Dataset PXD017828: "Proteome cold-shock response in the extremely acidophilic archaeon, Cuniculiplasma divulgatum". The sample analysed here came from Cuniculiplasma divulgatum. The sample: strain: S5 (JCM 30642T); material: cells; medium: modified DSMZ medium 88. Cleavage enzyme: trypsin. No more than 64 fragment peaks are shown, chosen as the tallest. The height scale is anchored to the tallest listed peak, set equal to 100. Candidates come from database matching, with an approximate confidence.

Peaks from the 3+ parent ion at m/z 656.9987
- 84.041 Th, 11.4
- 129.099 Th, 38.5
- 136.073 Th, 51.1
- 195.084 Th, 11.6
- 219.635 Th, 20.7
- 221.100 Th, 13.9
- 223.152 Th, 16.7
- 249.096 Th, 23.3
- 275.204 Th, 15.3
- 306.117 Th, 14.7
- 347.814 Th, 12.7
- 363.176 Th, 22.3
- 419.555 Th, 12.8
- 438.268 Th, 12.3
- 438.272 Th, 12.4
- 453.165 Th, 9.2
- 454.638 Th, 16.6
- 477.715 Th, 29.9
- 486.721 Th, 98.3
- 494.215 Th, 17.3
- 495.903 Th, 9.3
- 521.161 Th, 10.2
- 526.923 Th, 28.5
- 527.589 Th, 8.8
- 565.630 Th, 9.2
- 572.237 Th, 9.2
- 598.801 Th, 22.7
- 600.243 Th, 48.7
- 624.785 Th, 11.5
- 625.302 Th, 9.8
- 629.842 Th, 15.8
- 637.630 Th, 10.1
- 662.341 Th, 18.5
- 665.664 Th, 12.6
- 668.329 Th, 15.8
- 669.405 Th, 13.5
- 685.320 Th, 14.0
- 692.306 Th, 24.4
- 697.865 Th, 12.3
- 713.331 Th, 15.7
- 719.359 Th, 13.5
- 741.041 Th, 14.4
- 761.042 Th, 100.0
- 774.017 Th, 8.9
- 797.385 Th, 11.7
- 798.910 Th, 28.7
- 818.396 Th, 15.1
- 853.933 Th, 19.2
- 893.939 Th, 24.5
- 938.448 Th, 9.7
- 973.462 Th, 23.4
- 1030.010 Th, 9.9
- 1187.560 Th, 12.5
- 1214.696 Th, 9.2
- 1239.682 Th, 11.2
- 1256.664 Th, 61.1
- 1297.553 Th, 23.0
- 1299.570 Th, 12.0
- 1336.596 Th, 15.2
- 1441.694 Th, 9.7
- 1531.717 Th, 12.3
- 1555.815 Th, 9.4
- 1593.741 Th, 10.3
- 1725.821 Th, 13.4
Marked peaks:
1256.664	y10
600.243	b5
219.635	y3++
668.329	y5
713.331	b6
275.204	y2
438.272	y3
1531.717	b13
938.448	b8
1555.815	y13
Assignment: FEHGEIPQHIIDDYKK (highly likely, 85%); or something else (less likely, 15%)
Modified residues: none
Calculated mass: 1967.9741 Da
Precursor error: +0.1 ppm
Bond coverage: 7 of 15
Species: Cuniculiplasma divulgatum
Precursor neutral mass: 1967.974 Da
Specificity: one end was not made by the enzyme
Order taken from the database: F1-H3, G4-E5, P7-Q8, H9-I11